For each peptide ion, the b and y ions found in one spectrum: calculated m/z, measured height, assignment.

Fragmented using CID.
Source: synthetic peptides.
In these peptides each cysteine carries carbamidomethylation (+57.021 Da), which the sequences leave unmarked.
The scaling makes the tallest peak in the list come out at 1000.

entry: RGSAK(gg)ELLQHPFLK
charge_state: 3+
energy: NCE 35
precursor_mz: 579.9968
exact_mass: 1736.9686
m_z: [796.439,504.318,562.827,617.836,769.436,739.897,498.305,485.277,641.377,743.379,762.930,882.520,428.735,719.414,372.199,549.307,614.337,995.604,407.265,441.763,856.464,260.197,666.363,385.221,969.548,307.672,683.896,1097.606,321.192,214.130,1124.646,252.663]
height: [1000,720,640,630,520,370,310,300,290,280,280,260,250,230,180,170,130,130,110,110,110,100,90,60,60,50,50,50,40,30,30,10]
assignment: ["b13²⁺","y4","y9²⁺","b10²⁺","y6","b12²⁺","y8²⁺","b8²⁺","y5","b6","y12²⁺","y7","b7²⁺","y11²⁺","b4","b9²⁺","b5","y8","y3","y7²⁺","b7","y2","b11²⁺","y6²⁺","b8","b5²⁺","y10²⁺","b9","y5²⁺","b2","y9","y4²⁺"]

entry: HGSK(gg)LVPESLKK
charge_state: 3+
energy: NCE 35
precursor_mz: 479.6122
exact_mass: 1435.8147
m_z: [701.419,368.709,351.213,736.410,637.342,524.258,319.174,400.747,417.235,525.272,604.366,650.385,457.289,581.814,645.862,800.488,195.088,621.874,147.113,262.632,275.208,282.120,302.687,388.292,578.358]
height: [1000,520,410,240,140,130,120,60,50,50,50,50,40,40,30,30,20,20,10,10,10,10,10,10,10]
assignment: ["y6","b6²⁺","y6²⁺","b6","b5","b4","b5²⁺","y7²⁺","b7²⁺","b9²⁺","y5","y11²⁺","y8²⁺","b10²⁺","b11²⁺","y7","b2","y10²⁺","y1","b4²⁺","y2","b3","y5²⁺","y3","y9²⁺"]

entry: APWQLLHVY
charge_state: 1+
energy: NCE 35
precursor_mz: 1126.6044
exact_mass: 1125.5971
m_z: [945.531,846.462,709.403,958.515,772.435,596.319,418.208,644.377,483.235]
height: [1000,330,90,80,60,40,20,20,10]
assignment: ["b8","b7","b6","y7","y6","b5","y3","y5","b4"]